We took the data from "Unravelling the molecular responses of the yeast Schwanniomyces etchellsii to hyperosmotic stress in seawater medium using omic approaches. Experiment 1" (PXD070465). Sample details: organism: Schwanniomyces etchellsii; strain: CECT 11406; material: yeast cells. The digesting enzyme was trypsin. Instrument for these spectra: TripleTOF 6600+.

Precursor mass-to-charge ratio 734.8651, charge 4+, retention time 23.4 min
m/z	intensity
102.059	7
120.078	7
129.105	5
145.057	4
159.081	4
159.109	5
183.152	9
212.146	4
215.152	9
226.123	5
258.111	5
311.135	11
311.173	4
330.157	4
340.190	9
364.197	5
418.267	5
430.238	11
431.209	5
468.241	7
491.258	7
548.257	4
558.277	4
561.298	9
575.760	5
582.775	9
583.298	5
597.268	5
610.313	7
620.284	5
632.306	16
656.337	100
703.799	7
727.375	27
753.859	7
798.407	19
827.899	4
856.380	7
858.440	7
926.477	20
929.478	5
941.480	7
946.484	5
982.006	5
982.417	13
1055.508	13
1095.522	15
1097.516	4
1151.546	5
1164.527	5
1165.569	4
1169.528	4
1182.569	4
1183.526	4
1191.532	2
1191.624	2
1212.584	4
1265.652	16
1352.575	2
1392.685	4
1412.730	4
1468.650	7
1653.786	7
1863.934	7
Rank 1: ASEATQHEQISVAATFPIEQAAPESAPR
Confidence: 0.90
Runners-up: none found
Modifications: none; Matched intensity: 61%; Bond coverage: 10 of 27; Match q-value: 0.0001; Residues whose order the peaks leave open: A1-Q9, S11-T15, P17-I18, P23-E24, S25-R28
Fragment ions:
102.059	7	none
120.078	7	immonium F
129.105	5	none
145.057	4	none
159.081	4	none
159.109	5	none
183.152	9	none
212.146	4	none
215.152	9	none
226.123	5	none
258.111	5	int EQ
311.135	11	none
311.173	4	none
330.157	4	none
340.190	9	int PIE
364.197	5	y7^2
418.267	5	none
430.238	11	y4
431.209	5	none
468.241	7	none
491.258	7	none
548.257	4	b10^2
558.277	4	none
561.298	9	none
575.760	5	none
582.775	9	b11-H2O^2
583.298	5	none
597.268	5	none
610.313	7	none
620.284	5	none
632.306	16	b12-H2O^2
656.337	100	y6
703.799	7	none
727.375	27	y7
753.859	7	b15-H2O^2
798.407	19	y8
827.899	4	b16-NH3^2
856.380	7	none
858.440	7	none
926.477	20	y9
929.478	5	none
941.480	7	b18^2
946.484	5	none
982.006	5	none
982.417	13	b9
1055.508	13	y10
1095.522	15	b10
1097.516	4	none
1151.546	5	y11-NH3
1164.527	5	b11-H2O
1165.569	4	none
1169.528	4	none
1182.569	4	none
1183.526	4	none
1191.532	2	none
1191.624	2	none
1212.584	4	none
1265.652	16	y12
1352.575	2	none
1392.685	4	none
1412.730	4	y13
1468.650	7	none
1653.786	7	b16-H2O
1863.934	7	b18-H2O